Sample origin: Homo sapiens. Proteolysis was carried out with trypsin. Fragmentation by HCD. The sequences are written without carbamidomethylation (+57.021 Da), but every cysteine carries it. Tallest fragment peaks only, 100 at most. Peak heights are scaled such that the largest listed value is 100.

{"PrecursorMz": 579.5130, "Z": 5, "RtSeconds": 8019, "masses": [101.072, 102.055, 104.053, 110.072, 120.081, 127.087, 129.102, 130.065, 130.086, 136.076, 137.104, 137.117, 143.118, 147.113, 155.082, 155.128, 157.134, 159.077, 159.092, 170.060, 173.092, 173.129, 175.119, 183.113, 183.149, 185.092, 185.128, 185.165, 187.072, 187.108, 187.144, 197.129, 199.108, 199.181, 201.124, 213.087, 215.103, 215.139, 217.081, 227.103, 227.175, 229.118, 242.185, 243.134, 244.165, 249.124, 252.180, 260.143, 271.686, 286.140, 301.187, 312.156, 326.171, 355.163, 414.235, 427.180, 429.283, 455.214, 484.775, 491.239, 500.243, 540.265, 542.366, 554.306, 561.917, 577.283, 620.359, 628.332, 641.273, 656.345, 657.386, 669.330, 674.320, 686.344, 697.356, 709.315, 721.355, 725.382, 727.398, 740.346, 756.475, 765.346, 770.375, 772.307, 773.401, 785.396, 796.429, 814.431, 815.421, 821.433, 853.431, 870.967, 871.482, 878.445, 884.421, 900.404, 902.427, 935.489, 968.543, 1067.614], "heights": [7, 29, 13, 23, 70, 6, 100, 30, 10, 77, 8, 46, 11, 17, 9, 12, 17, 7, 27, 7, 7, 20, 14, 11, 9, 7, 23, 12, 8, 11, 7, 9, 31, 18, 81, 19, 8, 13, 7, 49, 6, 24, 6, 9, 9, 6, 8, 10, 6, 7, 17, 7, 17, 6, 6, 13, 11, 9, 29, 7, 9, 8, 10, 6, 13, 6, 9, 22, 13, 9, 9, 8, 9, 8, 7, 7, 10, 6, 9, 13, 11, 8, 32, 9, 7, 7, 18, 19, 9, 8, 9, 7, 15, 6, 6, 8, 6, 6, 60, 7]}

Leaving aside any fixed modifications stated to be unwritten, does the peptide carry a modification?
No.

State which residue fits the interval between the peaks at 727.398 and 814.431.
The interval measures 87.033 and matches serine (S), residue mass 87.032.

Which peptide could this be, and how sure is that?
1. LKGDVDVSLPEVEGEMKVPDVDIKGPK (high, 99%)

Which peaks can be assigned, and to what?
102.055 immonium E, 104.053 immonium M, 129.102 y1-18, 130.086 y1-17, 147.113 y1, 199.108 b4-17^2, 242.185 b2, 244.165 y2, 271.686 y5^2, 286.140 int VEG, 301.187 y3, 312.156 int VPD, 326.171 int PEV, 414.235 b4, 427.180 int PDVD, 429.283 y4, 455.214 int PEVE, 484.775 y9^2, 540.265 int PDVDI, 542.366 y5, 628.332 b6, 656.345 y18^3, 657.386 y6, 727.398 b7, 796.429 b8-18, 814.431 b8, 821.433 y15^2, 870.967 y16^2, 871.482 y8, 935.489 y17^2, 968.543 y9, 1067.614 y10

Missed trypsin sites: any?
Yes; the enzyme missed 3, after K2, K17 and K24.

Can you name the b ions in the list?
b2, b4, b6, b7 and b8.

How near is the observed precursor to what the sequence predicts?
The computed m/z is 579.5104; the error is therefore +4.6 ppm.

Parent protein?
Neuroblast differentiation-associated protein AHNAK (AHNAK, Q09666), residues 1337 to 1363.